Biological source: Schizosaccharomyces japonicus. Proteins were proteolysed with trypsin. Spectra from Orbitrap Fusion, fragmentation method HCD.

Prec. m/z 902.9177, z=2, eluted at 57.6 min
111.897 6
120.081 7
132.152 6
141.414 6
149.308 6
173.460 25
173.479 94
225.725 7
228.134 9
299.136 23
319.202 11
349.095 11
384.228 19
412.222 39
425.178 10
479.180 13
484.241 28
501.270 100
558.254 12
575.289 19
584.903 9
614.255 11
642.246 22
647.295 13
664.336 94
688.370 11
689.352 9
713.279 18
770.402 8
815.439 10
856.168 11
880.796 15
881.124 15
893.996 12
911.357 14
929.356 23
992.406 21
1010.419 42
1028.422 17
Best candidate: DTFDYADTVIYPSNLA (fairly high, 90%)
Share of listed intensity explained: 56%
Organism: Schizosaccharomyces japonicus
Precursor neutral mass: 1803.821 Da
Annotated peaks:
  120.081 immonium F
  228.134 internal NL
  299.136 internal PSN
  412.222 internal PSNL
  479.180 b4
  484.241 y5-NH3
  501.270 y5
  642.246 b5
  647.295 y6-NH3
  664.336 y6
  713.279 b6
  911.357 b8-H2O
  929.356 b8
  1010.419 b9-H2O
  1028.422 b9